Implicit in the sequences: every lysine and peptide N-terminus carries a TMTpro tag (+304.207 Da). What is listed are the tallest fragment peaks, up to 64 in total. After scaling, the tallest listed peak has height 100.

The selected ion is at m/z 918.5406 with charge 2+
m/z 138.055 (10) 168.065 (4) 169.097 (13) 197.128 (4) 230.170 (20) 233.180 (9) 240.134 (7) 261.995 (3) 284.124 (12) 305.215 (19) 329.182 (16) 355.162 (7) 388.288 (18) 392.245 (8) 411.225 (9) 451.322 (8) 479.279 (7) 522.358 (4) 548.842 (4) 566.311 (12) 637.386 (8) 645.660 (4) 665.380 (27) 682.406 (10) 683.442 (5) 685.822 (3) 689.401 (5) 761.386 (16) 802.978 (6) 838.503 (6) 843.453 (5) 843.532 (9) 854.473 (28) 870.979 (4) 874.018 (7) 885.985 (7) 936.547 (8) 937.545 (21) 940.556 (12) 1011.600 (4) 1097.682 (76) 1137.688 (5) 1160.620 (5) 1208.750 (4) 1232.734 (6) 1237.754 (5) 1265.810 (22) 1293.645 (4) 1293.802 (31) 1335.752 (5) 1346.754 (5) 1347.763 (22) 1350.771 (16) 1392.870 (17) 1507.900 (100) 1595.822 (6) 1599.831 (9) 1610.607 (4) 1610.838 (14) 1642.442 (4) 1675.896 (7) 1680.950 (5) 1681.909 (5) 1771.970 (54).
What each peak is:
m/z 329.182: y4
m/z 392.245: b1 +S
m/z 479.279: b2 +S
m/z 566.311: b3 +S
m/z 665.380: b4 +V
m/z 1097.682: b5 +K
m/z 1293.802: b7 +PV
m/z 1392.870: b8 +V
m/z 1507.900: b9 +D
m/z 802.978: b10 2+ +P
m/z 838.503: b11 2+ +A
m/z 874.018: b12 2+ +A
m/z 637.386: a4
m/z 1265.810: a7
m/z 240.134: int. PAA
m/z 284.124: int. DPA
m/z 355.162: int. DPAA
m/z 411.225: int. PVVD
m/z 305.215: cleaved tag
Ranking:
1) SSSVKPVVDPAAA: confident, 99%
Elemental formula: C69[13C]14H140N16[15N]4O25 | Source protein: Anamorsin (Ciapin1, Q8WTY4) | Organism: Mus musculus

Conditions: Source organism: Mus musculus. The sample: strain: C57BL/6J; genotype: wild type; mixed in run: ages 6, 15, 24 and 30 months. enzyme=trypsin. The instrument was Orbitrap Fusion Lumos.